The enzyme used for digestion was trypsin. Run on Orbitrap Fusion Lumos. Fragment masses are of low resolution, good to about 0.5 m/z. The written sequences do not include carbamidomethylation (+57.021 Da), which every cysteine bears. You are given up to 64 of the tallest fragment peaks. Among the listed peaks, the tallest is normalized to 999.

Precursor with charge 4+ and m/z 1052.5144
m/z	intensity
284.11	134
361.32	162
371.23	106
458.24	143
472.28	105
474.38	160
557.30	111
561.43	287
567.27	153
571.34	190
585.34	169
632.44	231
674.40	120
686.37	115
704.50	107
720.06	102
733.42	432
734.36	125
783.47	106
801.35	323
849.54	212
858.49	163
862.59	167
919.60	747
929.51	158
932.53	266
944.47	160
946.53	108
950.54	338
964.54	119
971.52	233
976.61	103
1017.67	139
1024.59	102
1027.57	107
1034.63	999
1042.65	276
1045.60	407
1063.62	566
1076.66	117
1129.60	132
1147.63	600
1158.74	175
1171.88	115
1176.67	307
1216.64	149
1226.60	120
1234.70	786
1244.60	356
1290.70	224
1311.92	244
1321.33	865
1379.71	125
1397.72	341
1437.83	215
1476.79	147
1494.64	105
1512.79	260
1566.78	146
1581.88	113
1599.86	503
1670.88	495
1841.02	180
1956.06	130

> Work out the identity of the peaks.
361.32 -> y3+, 474.38 -> y4+, 561.43 -> y5+, 632.44 -> y6+, 733.42 -> y7+, 862.59 -> y8+, 919.60 -> y9+, 1034.63 -> y10+, 1147.63 -> y11+, 1234.70 -> y12+, 1397.72 -> y13+, 1512.79 -> y14+, 1599.86 -> y15+, 1670.88 -> y16+, 1841.02 -> y18+, 1956.06 -> y19+, 1244.60 -> y24++, 1321.33 -> y26++, 458.24 -> b4+, 571.34 -> b5+, 849.54 -> b7+, 950.54 -> b8+, 1063.62 -> b9+, 1176.67 -> b10+, 1290.70 -> b11+, 1437.83 -> b12+, 1566.78 -> b13+, 1017.67 -> y10-NH3+, 1129.60 -> y11-H2O+, 1379.71 -> y13-H2O+, 1581.88 -> y15-H2O+, 932.53 -> b8-H2O+, 1045.60 -> b9-H2O+, 1158.74 -> b10-H2O+

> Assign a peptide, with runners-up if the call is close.
VTEQIYDTLINFEPGESTLTDGLASDYSLDGETASLTLK
Match confidence: confident, 99%

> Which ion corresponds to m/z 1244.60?
The peak at m/z 1244.60 is the ion y24++, which here means the last 24 residues (ESTLTDGLASDYSLDGETASLTLK), charge 2+.

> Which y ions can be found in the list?
y3, y4, y5, y6, y7, y8, y9, y10, y11, y12, y13, y14, y15, y16, y18, y19, y24 and y26.

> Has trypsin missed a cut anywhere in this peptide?
No missed cleavages.